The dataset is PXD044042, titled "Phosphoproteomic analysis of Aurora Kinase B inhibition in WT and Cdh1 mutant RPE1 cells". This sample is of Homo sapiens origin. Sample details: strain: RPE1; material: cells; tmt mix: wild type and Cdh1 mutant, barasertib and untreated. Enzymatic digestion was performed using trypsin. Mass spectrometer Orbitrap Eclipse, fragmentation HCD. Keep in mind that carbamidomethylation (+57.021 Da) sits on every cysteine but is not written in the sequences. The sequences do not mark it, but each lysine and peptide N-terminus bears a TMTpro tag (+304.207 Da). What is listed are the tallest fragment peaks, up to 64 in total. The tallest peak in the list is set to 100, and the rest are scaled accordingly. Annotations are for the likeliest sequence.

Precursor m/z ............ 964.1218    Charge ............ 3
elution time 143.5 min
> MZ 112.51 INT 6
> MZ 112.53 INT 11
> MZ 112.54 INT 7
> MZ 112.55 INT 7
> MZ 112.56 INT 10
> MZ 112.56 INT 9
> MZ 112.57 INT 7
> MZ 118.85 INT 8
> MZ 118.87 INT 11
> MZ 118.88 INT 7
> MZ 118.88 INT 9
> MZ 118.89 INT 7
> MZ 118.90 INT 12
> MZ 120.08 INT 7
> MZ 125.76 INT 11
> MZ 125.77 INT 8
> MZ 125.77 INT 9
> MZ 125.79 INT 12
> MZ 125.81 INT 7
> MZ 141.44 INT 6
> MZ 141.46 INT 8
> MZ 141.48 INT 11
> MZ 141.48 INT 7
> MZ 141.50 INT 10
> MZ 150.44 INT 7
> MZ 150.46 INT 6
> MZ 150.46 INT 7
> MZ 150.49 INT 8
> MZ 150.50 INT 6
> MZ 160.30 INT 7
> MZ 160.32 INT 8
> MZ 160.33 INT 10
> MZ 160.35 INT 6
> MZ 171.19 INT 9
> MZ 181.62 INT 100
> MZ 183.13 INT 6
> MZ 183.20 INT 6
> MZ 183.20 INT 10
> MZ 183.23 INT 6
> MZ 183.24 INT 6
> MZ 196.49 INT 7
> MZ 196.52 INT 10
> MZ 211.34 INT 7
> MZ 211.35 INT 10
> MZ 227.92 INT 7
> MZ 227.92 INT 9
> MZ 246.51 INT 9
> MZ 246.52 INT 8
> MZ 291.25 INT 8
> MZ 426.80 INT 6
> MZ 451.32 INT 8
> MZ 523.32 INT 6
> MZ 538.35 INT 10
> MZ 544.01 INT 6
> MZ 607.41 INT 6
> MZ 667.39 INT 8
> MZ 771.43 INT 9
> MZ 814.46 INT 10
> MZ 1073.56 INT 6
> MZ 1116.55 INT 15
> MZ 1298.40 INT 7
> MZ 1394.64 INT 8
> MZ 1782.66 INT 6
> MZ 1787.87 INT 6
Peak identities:
120.08  Imm-F
451.32  y1
523.32  b2
538.35  y2
667.39  y3
771.43  b4
814.46  y4
1073.56  y6
1116.55  b7
1394.64  b9
Best match: FAFTTEDYDM[+15.9949]FEVCFESK, probability 90%
Modified residues: oxidation on M10; Formula: C119[13C]14H190N22[15N]4O41S2; Calculated mass: 2889.3374 Da; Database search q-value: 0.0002; Protein match: Transmembrane emp24 domain-containing protein 10 (TMED10, P49755); Position in protein: 95-112; Residues the ladder does not order: F1-A2, F3-T4, T5-D7, Y8-D9, M10-E12, V13-C14